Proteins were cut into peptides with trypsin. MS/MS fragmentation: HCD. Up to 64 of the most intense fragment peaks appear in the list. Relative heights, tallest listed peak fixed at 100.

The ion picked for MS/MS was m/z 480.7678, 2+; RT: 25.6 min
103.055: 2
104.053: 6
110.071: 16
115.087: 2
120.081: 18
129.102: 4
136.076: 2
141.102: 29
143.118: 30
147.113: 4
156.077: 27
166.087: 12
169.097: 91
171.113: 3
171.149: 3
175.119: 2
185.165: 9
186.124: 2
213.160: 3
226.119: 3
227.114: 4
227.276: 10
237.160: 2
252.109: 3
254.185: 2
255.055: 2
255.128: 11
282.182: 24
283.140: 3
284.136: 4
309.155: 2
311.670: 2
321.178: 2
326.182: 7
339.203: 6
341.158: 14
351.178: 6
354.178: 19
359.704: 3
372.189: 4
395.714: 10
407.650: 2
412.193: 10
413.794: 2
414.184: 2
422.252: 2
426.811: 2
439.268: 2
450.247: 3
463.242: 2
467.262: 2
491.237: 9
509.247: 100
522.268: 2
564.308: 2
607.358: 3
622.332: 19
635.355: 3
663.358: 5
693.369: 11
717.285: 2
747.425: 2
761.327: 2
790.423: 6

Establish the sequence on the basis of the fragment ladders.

Precursor neutral mass is 959.521 Da (m/z 480.7678, charge state 2+).

For the y series, read from the C-terminus and start from water plus a proton (19.018):
y1 156.077: +137.059 = H
y2 227.114: +71.037 = A
y3 284.136: +57.022 = G
y4 341.158: +57.022 = G
y5 412.193: +71.035 = A
y6 509.247: +97.054 = P
y7 622.332: +113.085 = L/I
y8 693.369: +71.037 = A
y9 790.423: +97.054 = P
From the end of the y ladder to the whole peptide (MH+): 170.11 = a gap that could be A + V, or G + L/I

b series, N-terminal end first, starting from the mass of a proton (1.007):
b2 171.113: +170.106 = a gap that could be A + V, or G + L/I
b4 339.203: +168.090 = a gap that could be A + P

Result: <170.106>PALPAGGAH, incomplete where a mass is shown. I and L are not distinguished.

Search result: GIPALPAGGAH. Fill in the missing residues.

170.106: GI, 170.106 by calculation
Whole peptide: calculated 959.519 Da, measured 959.521.

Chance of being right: 99%
What each peak is:
m/z 156.077: y1
m/z 227.114: y2
m/z 284.136: y3
m/z 341.158: y4
m/z 412.193: y5
m/z 509.247: y6
m/z 255.128: y6(2+)
m/z 622.332: y7
m/z 311.670: y7(2+)
m/z 693.369: y8
m/z 790.423: y9
m/z 395.714: y9(2+)
m/z 171.113: b2
m/z 339.203: b4
m/z 143.118: a2
m/z 141.102: internal-PA-CO
m/z 169.097: internal-PA
m/z 226.119: internal-PAG
m/z 282.182: internal-IPA
m/z 283.140: internal-PAGG
m/z 354.178: internal-PAGGA
m/z 110.071: immonium H